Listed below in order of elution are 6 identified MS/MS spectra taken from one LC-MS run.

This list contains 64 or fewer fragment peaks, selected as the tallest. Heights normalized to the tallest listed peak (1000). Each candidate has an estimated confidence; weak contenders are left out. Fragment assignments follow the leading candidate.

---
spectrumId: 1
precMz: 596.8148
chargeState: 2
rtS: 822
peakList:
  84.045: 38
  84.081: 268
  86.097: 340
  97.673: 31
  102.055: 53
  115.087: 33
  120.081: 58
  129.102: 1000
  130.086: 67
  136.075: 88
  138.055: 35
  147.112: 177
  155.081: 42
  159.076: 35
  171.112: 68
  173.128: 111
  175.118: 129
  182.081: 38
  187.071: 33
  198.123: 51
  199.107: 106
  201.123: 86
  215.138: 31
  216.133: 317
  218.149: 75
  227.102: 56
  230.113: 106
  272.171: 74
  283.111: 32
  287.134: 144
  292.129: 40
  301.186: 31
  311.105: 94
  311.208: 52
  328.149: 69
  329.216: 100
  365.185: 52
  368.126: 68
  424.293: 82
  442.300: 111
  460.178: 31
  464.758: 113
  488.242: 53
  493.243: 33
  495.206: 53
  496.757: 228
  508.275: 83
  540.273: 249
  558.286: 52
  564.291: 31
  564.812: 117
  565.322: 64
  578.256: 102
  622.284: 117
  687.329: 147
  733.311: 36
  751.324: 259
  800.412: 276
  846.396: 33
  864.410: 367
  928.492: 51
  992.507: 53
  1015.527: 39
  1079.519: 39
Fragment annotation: {"147.112": "y1", "218.149": "y2", "365.185": "y3", "493.243": "y4", "622.284": "y5", "751.324": "y6", "864.410": "y7", "992.507": "y8", "496.757": "y8²⁺", "540.273": "y9²⁺", "201.123": "b2", "329.216": "b3", "442.300": "b4", "488.242": "b8²⁺", "129.102": "y1-H2O", "130.086": "y1-NH3", "301.186": "y3-CH4SO", "558.286": "y5-CH4SO", "687.329": "y6-CH4SO", "733.311": "y6-H2O", "800.412": "y7-CH4SO", "846.396": "y7-H2O", "464.758": "y8-CH4SO²⁺", "508.275": "y9-CH4SO²⁺", "311.208": "b3-H2O", "424.293": "b4-H2O", "173.128": "a2", "564.812": "prec-CH4SO²⁺", "84.045": "imm E-H2O", "84.081": "imm K-NH3", "86.097": "imm L/I", "102.055": "imm E"}
Proposed sequence: ISKLEQ[Deamidated]QM[Oxidation]AK
Confidence: good
Lower-ranked matches: ISKLEQQ[Deamidated]M[Oxidation]AK (speculative)
Positional isomers that this scan does not fully resolve.

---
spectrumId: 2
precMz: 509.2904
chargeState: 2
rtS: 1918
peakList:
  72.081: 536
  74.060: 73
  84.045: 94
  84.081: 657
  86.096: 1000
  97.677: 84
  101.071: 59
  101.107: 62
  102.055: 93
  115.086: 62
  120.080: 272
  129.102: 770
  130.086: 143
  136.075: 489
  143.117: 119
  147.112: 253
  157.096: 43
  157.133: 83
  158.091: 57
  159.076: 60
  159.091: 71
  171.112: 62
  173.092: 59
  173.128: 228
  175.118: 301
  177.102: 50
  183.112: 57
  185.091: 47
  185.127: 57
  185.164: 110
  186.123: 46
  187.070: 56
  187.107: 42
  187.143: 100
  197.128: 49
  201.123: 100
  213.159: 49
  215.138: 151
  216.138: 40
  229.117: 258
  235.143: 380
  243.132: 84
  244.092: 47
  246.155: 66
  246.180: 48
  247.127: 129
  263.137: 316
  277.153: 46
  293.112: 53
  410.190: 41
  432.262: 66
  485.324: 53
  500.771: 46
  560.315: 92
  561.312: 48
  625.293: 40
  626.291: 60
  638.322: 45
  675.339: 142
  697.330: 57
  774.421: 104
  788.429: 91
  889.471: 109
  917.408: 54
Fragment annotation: {"147.112": "y1", "246.180": "y2", "432.262": "y3", "560.315": "y4", "675.339": "y5", "788.429": "y6", "889.471": "y7", "129.102": "y1-H2O", "130.086": "y1-NH3", "101.107": "a1", "500.771": "prec-NH3²⁺", "72.081": "imm V", "74.060": "imm T", "84.045": "imm Q-NH3", "84.081": "imm K-NH3", "86.096": "imm L/I", "101.071": "imm Q", "159.091": "imm W"}
Proposed sequence: KTIN[Deamidated]QWVK
Confidence: good
Lower-ranked matches: KTINQ[Deamidated]WVK (speculative)
Positional isomers that this scan does not fully resolve.

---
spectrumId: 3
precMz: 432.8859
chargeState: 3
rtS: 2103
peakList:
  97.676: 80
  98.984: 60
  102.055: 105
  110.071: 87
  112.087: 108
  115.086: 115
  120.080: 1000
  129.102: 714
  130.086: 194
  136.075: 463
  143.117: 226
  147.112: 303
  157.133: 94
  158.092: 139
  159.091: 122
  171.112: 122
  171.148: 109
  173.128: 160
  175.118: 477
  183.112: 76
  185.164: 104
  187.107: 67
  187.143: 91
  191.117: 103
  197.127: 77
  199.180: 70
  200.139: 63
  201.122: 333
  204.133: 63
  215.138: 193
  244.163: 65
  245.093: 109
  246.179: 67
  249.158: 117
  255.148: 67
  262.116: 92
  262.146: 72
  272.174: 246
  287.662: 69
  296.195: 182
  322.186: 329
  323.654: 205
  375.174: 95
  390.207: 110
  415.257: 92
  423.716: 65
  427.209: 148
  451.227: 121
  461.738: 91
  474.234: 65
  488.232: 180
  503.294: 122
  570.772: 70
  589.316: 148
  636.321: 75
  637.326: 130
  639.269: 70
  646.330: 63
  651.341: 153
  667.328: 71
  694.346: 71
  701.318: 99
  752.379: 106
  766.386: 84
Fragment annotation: {"175.118": "y1", "322.186": "y2", "451.227": "y3", "651.341": "y5", "461.738": "y7²⁺", "570.772": "y8²⁺", "375.174": "b2", "323.654": "b4²⁺", "423.716": "b6²⁺", "488.232": "b7²⁺", "158.092": "y1-NH3", "427.209": "prec-NH3³⁺", "102.055": "imm E", "112.087": "imm R-NH3", "120.080": "imm F", "159.091": "imm W"}
Proposed sequence: RW[Dioxidation]RDSLEFR
Confidence: good

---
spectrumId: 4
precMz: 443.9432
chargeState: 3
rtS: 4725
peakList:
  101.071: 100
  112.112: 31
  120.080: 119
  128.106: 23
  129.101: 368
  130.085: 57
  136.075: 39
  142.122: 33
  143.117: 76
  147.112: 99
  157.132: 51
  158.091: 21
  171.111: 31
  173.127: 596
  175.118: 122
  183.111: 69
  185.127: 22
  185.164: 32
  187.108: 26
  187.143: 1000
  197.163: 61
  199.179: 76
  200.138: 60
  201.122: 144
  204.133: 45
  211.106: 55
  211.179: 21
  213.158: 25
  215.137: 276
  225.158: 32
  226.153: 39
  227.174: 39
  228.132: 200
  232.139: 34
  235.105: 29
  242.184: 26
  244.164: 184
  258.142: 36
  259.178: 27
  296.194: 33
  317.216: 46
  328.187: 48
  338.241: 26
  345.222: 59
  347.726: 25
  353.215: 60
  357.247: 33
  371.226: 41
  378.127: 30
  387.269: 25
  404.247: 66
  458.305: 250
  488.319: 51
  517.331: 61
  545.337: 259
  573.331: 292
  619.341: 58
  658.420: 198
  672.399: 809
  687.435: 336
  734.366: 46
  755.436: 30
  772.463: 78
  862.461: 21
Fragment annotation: {"147.112": "y1", "244.164": "y2", "357.247": "y3", "619.341": "y5", "734.366": "y6", "862.461": "y7", "242.184": "b2", "129.101": "y1-H2O", "130.085": "y1-NH3", "226.153": "y2-H2O", "225.158": "b2-NH3", "338.241": "b3-NH3", "347.726": "b6-NH3²⁺", "120.080": "imm F"}
Proposed sequence: KIIIKN[Deamidated]FDIPK
Confidence: good

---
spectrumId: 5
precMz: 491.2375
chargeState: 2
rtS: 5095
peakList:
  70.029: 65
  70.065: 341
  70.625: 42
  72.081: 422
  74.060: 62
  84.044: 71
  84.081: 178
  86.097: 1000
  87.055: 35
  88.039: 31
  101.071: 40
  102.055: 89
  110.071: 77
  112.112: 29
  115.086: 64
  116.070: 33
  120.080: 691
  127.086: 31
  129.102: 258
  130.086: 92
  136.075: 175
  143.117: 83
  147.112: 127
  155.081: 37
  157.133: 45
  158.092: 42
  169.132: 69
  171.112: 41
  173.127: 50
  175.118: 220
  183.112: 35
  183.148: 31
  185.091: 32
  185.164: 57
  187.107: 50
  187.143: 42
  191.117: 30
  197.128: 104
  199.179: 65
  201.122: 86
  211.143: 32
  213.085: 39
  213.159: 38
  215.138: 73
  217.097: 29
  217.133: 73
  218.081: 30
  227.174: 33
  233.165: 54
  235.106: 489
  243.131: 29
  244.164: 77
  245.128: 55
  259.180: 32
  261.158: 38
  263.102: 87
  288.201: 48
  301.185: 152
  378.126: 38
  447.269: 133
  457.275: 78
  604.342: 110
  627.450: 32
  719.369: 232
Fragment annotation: {"147.112": "y1", "244.164": "y2", "301.185": "y3", "457.275": "y5", "604.342": "y6", "719.369": "y7", "263.102": "b2", "378.126": "b3", "129.102": "y1-H2O", "130.086": "y1-NH3", "88.039": "a1", "235.106": "a2", "127.086": "internal GP-CO", "155.081": "internal GP", "70.065": "imm P", "72.081": "imm V", "84.081": "imm K-NH3", "120.080": "imm F"}
Proposed sequence: DFDFGVGPK
Confidence: firm

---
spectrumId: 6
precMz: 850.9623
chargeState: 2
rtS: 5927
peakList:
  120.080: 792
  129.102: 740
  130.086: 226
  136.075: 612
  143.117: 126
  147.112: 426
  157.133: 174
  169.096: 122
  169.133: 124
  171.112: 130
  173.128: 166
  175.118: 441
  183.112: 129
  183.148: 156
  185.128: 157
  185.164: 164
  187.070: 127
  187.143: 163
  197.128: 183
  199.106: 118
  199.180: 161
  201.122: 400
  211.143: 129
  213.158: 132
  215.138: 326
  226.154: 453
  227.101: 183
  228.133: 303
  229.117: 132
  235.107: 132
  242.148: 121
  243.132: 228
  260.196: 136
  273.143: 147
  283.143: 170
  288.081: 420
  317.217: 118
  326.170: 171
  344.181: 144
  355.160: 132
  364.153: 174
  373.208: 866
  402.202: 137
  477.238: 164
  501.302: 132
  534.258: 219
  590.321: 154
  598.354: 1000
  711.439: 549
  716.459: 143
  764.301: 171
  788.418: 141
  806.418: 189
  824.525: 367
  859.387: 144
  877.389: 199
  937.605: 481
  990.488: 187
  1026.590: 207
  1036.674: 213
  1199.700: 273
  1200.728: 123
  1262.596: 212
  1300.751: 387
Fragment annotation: {"147.112": "y1", "373.208": "y3", "501.302": "y4", "598.354": "y5", "711.439": "y6", "824.525": "y7", "937.605": "y8", "1036.674": "y9", "1199.700": "y10", "1300.751": "y11", "288.081": "b3", "877.389": "b8", "990.488": "b9", "129.102": "y1-H2O", "130.086": "y1-NH3", "859.387": "b8-H2O", "364.153": "internal TM[Dioxidation]V", "477.238": "internal ITM[Dioxidation]V"}
Proposed sequence: GDDITM[Dioxidation]VLILPKPEK
Confidence: good

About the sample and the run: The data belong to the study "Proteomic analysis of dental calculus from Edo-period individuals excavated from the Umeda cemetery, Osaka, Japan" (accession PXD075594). The sample comes from Homo sapiens. The sample: material: dental calculus (archaeological). Digested with trypsin. Mass spectrometer: Q Exactive Plus. Fragmentation method: HCD.